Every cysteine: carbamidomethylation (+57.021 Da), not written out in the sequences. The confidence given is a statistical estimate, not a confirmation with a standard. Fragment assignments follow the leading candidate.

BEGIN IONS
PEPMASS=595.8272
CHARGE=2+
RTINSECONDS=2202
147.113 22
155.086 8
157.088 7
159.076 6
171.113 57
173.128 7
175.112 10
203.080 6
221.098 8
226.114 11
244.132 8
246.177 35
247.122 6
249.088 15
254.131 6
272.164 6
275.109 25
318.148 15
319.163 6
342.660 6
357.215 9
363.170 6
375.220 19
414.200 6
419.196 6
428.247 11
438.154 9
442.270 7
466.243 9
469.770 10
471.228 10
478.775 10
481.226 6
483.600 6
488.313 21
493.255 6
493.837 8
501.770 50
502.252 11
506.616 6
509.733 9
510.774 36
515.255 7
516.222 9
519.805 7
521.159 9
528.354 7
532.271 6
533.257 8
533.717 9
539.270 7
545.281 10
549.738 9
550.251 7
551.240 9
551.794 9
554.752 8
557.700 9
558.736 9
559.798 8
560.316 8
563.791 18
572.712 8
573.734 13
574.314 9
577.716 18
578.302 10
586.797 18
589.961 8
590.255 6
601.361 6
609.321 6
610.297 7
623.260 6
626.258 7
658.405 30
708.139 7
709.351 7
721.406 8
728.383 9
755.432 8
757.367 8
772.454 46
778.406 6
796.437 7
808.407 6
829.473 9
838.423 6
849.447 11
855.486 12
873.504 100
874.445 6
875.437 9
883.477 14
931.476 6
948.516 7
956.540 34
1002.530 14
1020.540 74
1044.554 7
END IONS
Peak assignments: 147.113 y1 +K, 246.177 y2 +V, 375.220 y3 +E, 488.313 y4 +L, 658.405 y6 +GL, 772.454 y7 +N, 873.504 y8 +T, 1020.540 y9 +M[+15.9949], 510.774 y9(2+), 560.316 y10(2+) +V, 171.113 b2 +AV, 318.148 b3 +M[+15.9949], 419.196 b4 +T, 590.255 b6 +NG, 1044.554 b10, 357.215 y3-H2O, 755.432 y7-NH3, 855.486 y8-H2O, 428.247 y8-H2O(2+), 956.540 y9-CH4SO, 1002.530 y9-H2O, 478.775 y9-CH4SO(2+), 501.770 y9-H2O(2+), 502.252 y9-NH3(2+), 551.794 y10-NH3(2+), 516.222 b5-NH3, 221.098 internal M[+15.9949]T-CO, 249.088 internal M[+15.9949]T
Candidate peptides: {"AVM[+15.9949]TNGLLEVK": "99%"}
Mods: oxidation on M3; Formula: C51H91N13O17S; Precursor mass error: +1.8 ppm; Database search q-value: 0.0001; Measured neutral mass: 1189.640 Da

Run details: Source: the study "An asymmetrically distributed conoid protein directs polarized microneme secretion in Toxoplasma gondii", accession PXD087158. The biological source of the sample is Toxoplasma gondii ME49. The digestion used trypsin.